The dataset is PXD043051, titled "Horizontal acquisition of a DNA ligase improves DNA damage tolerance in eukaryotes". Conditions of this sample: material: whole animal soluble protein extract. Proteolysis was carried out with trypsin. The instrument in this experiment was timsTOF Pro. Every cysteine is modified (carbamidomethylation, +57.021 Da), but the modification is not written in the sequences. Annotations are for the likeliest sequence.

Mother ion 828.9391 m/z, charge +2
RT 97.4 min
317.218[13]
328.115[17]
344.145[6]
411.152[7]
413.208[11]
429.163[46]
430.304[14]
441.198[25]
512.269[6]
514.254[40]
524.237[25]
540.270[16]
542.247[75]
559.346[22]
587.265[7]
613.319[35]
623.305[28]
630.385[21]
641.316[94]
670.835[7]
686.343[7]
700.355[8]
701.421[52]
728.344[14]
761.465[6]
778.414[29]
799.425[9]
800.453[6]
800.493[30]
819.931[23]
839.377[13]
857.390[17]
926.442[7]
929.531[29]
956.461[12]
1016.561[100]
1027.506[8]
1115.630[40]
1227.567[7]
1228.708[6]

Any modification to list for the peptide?
Negative.

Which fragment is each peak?
y3 317.218, y4 430.304, y5 559.346, y6 630.385, y7 701.421, y8 800.493, y9 929.531, y10 1016.561, y11 1115.630, y12 1228.708, y15(2+) 778.414, b4 429.163, b5 542.247, b6 641.316, b7 728.344, b8 857.390, b9 956.461, b10 1027.506, b12 1227.567, b4-18 411.152, b5-18 524.237, b6-18 623.305, b8-18 839.377, a5 514.254, a6 613.319, a7 700.355, precursor-18(2+) 819.931, int. PDD 328.115, int. DDL 344.145, int. PDDL 441.198, int. PDDLV 540.270

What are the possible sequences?
TPDDLVSEVAAEILGK, confident

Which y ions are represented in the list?
y3, y4, y5, y6, y7, y8, y9, y10, y11, y12 and y15.

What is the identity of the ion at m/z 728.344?
At m/z 728.344 the ion is b7, which denotes the first 7 residues (TPDDLVS), charge 1+.

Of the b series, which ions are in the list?
b4, b5, b6, b7, b8, b9, b10 and b12.